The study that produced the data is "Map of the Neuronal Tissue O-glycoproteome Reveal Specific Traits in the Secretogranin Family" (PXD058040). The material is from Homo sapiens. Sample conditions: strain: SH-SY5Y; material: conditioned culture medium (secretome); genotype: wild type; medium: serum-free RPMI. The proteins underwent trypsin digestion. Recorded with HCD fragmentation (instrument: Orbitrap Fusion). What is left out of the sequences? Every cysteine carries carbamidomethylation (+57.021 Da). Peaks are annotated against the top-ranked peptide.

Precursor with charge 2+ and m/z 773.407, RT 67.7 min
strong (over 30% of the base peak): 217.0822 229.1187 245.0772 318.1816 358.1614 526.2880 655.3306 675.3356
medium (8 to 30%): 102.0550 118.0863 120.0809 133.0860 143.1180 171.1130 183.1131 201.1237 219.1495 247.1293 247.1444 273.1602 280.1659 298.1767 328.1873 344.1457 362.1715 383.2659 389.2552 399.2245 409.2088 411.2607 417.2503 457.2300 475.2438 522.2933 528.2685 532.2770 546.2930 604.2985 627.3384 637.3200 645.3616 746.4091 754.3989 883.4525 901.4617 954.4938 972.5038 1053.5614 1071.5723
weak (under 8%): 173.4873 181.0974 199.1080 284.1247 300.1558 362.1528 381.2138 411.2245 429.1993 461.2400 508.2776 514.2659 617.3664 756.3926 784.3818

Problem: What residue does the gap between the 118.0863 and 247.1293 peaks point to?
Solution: It works out to 129.0430, which fits glutamate (E) (residue mass 129.0426).

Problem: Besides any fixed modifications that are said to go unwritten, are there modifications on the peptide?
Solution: No reportable modification.

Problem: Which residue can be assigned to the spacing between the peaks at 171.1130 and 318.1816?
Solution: The separation is 147.0686, consistent with phenylalanine (F) at residue mass 147.0684.

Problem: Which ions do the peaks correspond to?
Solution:
118.0863 → y1
247.1293 → y2
362.1528 → y3
475.2438 → y4
171.1130 → b2
318.1816 → b3
417.2503 → b4
532.2770 → b5
645.3616 → b6
972.5038 → b9
1071.5723 → b10
229.1187 → y2-18
344.1457 → y3-18
457.2300 → y4-18
754.3989 → y7-18
514.2659 → b5-18
756.3926 → b7-18
954.4938 → b9-18
1053.5614 → b10-18
143.1180 → a2
389.2552 → a4
617.3664 → a6
181.0974 → int PT-18
183.1131 → int TV-18
199.1080 → int PT
201.1237 → int TV
217.0822 → int DE-28
219.1495 → int VF-28
245.0772 → int DE
247.1444 → int VF
280.1659 → int PTV-18
298.1767 → int PTV
328.1873 → int VDL
358.1614 → int DLE
362.1715 → int FVD
411.2607 → int PTVI
461.2400 → int VFVD
526.2880 → int PTVID
655.3306 → int PTVIDE
102.0550 → imm. E
120.0809 → imm. F

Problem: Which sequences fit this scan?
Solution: {"AVFVDLEPTVIDEV": "99%"}